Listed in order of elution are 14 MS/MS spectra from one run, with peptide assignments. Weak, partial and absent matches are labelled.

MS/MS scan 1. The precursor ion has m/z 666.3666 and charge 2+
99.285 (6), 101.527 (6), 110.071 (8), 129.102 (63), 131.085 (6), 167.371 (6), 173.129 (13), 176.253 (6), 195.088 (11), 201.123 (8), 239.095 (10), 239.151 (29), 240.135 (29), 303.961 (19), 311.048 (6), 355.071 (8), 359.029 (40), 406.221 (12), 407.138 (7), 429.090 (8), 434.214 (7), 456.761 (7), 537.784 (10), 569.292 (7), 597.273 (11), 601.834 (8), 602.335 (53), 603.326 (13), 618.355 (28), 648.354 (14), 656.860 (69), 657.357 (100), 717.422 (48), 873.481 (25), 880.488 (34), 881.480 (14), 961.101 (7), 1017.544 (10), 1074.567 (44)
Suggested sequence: QKGHYVGTLTAR selected as M+1 (confident)
Calculated monoisotopic mass: 1329.7153 Da; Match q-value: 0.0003
Interpreted peaks:
657.357 precursor-H2O++ M+1
656.860 precursor-H2O++
602.335 y11++ M+1
717.422 y7
1074.567 y10
880.488 y8
239.151 b2-H2O
240.135 b2-NH3
618.355 y6
597.273 b5-NH3
195.088 internal GH
1017.544 y9
537.784 y10++
601.834 y11++
110.071 H immonium
434.214 b4-NH3

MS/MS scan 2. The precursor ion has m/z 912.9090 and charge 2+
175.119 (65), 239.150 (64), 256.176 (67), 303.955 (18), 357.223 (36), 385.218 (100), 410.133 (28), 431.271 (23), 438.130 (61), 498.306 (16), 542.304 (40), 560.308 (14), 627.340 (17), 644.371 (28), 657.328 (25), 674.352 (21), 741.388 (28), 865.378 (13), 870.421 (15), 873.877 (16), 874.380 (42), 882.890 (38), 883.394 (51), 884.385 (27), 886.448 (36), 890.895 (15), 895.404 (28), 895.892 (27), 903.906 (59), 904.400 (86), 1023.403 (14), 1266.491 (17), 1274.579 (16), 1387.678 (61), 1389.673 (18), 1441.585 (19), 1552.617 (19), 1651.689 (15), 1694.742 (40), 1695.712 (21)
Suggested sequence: not identified

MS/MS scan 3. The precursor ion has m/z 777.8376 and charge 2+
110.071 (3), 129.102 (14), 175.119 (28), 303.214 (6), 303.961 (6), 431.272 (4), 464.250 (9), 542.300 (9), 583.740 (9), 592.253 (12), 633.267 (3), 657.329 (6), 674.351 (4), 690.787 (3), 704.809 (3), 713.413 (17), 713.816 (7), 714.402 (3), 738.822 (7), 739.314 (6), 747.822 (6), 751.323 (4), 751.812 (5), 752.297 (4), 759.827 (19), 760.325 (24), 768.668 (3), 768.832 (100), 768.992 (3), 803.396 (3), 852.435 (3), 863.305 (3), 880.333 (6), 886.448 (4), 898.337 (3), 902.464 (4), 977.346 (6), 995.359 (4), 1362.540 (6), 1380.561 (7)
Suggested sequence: ELENEVENEQKR and a calcium ion in place of two protons (+37.947 Da), position not fixed by the fragments (fairly confident)
Interpreted peaks:
768.832 precursor-H2O++
175.119 y1
542.300 y4-H2O
1380.561 b11
977.346 b8-H2O
657.329 y5-NH3
1362.540 b11-H2O
303.214 y2
674.351 y5
995.359 b8
431.272 y3
902.464 y7
803.396 y6
690.787 b11++
863.305 b7-H2O

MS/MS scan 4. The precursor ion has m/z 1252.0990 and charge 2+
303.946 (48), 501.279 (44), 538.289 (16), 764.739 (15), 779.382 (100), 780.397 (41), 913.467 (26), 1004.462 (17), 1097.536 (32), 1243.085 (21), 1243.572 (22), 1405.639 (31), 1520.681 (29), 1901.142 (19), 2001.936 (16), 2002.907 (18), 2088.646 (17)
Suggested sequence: IISSHGC[+57.0215]KVDNSSLTGESEPQTR selected as M+1 (tentative)
Interpreted peaks:
501.279 y4
1097.536 b10
1405.639 y13
1520.681 y14
1243.085 precursor-NH3++
1004.462 y9
2001.936 b19
538.289 b5

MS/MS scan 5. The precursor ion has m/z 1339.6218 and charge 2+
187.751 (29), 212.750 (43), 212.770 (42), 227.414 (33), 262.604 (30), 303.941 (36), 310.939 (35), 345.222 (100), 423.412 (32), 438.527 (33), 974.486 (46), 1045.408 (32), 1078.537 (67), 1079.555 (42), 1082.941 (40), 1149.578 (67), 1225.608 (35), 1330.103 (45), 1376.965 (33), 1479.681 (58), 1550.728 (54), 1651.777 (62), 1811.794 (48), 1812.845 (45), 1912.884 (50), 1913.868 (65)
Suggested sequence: LKDSGTYTC[+57.0215]TASNEAGSSSSSAAVAVR selected as M+1 (fairly confident)
Calculated monoisotopic mass: 2676.2297 Da; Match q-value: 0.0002
Interpreted peaks:
345.222 y3
1149.578 y13
1078.537 y12
1651.777 y18
1479.681 y16
1550.728 y17
1811.794 y19
1330.103 precursor-H2O++

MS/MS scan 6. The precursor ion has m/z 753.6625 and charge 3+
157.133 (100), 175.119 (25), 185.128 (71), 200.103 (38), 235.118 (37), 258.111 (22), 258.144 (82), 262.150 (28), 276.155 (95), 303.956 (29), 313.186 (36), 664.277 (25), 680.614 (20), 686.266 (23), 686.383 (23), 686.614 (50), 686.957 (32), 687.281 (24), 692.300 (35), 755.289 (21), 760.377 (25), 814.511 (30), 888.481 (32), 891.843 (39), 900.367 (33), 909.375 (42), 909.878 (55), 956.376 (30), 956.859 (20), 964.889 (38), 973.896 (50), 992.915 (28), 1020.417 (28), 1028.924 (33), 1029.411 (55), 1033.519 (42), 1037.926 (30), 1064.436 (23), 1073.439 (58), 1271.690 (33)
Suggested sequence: LAQESTMDVENDKQQLDEK and a calcium ion in place of two protons (+37.947 Da), position not fixed by the fragments (tentative)
Interpreted peaks:
157.133 a2
276.155 y2
258.144 y2-H2O
185.128 b2
1073.439 y18++
909.878 y15++ M+1
1029.411 y17-NH3++
973.896 y16++
909.375 y15++
200.103 internal AQ
964.889 y16-H2O++
313.186 b3
692.300 y11++
900.367 y15-H2O++
1028.924 y17-H2O++
888.481 y7
1037.926 y17++
760.377 y6
1064.436 y18-H2O++

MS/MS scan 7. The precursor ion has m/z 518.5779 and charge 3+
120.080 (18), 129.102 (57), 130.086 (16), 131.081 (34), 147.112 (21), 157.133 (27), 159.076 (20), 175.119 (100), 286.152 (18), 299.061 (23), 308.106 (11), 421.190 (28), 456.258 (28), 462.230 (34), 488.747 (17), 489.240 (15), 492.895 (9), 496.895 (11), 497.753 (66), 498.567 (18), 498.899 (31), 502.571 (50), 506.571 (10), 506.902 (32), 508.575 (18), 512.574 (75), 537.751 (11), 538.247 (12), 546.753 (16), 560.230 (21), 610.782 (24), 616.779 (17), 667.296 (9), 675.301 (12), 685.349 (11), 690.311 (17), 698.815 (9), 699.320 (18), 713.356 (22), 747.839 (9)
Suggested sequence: not identified

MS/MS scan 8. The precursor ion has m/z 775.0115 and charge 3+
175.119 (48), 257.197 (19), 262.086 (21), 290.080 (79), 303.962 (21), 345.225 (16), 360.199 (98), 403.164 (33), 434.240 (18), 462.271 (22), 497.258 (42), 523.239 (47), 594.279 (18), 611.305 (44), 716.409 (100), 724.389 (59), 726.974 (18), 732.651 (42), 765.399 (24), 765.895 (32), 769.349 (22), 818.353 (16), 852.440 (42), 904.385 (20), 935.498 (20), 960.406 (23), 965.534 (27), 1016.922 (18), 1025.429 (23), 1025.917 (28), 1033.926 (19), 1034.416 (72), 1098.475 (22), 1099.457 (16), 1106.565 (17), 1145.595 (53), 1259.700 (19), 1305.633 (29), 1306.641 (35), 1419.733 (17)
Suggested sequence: KKMEGDLNEMEIQLNHANR with an iron(III) ion in place of three protons (+52.911 Da) (unlocalised) (tentative)
Interpreted peaks:
360.199 y3
724.389 y6
175.119 y1
611.305 y5
852.440 y7
497.258 y4
965.534 y8
1033.926 y17++
257.197 b2
594.279 y5-NH3

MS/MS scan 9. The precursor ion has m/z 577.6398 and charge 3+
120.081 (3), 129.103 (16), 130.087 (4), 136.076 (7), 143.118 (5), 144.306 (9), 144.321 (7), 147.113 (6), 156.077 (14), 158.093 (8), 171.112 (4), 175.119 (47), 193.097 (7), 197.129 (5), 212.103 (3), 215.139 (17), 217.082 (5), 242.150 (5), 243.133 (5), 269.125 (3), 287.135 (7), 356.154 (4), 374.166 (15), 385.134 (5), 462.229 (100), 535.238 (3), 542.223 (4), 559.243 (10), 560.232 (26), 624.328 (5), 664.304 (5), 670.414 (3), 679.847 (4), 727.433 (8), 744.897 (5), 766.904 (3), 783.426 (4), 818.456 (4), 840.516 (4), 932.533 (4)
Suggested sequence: EIIQVQKEVHEELH (tentative)
Interpreted peaks:
215.139 a2
156.077 y1
243.133 b2
744.897 y12++
664.304 y5
624.328 y10++
679.847 y11-NH3++

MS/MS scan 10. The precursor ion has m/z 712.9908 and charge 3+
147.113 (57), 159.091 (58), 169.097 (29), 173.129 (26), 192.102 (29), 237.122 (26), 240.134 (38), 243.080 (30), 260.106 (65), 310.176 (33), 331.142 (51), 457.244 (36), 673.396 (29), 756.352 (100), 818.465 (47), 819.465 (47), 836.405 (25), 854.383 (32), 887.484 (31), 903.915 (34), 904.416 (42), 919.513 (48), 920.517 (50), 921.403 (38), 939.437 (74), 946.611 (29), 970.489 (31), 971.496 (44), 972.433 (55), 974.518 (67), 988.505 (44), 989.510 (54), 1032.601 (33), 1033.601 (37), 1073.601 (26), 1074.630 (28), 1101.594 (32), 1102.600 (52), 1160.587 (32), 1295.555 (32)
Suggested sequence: VC[+57.0215]AVNAAGVGPFSEPSDFYK, carrying a sodium ion in place of a proton (+21.982 Da) at an undetermined site (tentative)
Interpreted peaks:
756.352 y6
939.437 y18++
260.106 b2
147.113 y1
331.142 b3
904.416 y17++ M+1
457.244 y3
903.915 y17++
310.176 y2
1295.555 y11
854.383 y16++

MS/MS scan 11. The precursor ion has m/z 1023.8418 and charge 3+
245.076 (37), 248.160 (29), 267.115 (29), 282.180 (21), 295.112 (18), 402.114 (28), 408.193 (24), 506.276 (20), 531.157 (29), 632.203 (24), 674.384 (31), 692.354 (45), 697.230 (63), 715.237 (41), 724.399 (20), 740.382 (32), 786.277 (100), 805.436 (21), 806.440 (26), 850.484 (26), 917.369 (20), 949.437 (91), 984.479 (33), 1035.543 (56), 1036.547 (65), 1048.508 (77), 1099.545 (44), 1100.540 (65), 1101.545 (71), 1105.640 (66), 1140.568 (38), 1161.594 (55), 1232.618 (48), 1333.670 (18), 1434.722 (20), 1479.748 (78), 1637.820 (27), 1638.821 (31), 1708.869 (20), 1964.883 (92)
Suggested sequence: VTVGDSASLQC[+57.0215]QLAGTPEIGVSWYKGDTK selected as M+2 (tentative)
Interpreted peaks:
1479.748 y13
1140.568 y10
984.479 y8
740.382 y13++
1638.821 y15 M+1
248.160 y2
1637.820 y15
282.180 b3-H2O
1708.869 y16

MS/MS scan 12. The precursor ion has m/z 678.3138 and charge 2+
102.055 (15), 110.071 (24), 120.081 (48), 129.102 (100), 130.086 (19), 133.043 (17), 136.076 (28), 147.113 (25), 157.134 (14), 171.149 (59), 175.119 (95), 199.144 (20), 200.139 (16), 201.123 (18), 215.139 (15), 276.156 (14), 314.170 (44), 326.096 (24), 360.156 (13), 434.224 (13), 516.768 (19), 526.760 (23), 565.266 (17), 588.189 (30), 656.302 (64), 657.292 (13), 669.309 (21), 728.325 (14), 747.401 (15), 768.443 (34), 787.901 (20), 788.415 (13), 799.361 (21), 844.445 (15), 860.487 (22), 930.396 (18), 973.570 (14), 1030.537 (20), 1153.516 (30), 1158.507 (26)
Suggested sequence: unidentified

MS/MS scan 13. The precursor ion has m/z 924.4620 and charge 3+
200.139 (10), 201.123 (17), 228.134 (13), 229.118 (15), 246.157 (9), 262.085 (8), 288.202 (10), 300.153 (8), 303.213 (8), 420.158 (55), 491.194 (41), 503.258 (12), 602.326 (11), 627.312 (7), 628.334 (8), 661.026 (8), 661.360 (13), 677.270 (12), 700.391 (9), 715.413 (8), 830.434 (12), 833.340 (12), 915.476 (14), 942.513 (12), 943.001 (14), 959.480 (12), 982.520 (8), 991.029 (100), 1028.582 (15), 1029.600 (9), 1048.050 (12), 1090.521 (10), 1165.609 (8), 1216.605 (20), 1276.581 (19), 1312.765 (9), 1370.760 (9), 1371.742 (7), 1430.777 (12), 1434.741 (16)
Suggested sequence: C[+39.9949]YLAWNPPLQDGGASISHYIIEKR (tentative)
Interpreted peaks:
991.029 y18++
420.158 b3
491.194 b4
201.123 internal SI
677.270 b5
942.513 y17++
1048.050 y19++
1430.777 y13
982.520 y18-NH3++
303.213 y2

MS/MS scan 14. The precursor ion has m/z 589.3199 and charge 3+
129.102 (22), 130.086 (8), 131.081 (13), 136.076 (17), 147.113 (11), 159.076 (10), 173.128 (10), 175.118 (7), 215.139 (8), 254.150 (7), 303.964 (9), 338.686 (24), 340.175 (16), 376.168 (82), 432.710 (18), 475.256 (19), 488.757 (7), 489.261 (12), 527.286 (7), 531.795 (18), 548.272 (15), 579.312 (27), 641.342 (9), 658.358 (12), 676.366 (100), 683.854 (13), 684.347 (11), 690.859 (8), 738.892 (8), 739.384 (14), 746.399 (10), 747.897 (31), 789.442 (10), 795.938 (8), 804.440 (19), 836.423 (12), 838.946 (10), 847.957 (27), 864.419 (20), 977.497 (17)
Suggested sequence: ASINVLDLIIPPSFTK and a potassium ion in place of a proton (+37.956 Da), position not fixed by the fragments (fairly confident)
Interpreted peaks:
676.366 y6
747.897 y13++
847.957 y15++
579.312 y5
338.686 y6++
129.102 y1-H2O
864.419 b8
804.440 y14++
977.497 b9
739.384 y13-NH3++
131.081 a2
658.358 y6-H2O
836.423 a8
147.113 y1
789.442 y7
838.946 y15-H2O++
159.076 b2
641.342 y11++
130.086 y1-NH3
795.938 y14-NH3++
738.892 y13-H2O++
254.150 b3-H2O

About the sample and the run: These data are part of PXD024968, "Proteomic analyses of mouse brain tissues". Organism(s): Mus musculus. Peptides were produced with trypsin as the protease. Acquisition details: instrument Q Exactive HF, fragmentation HCD.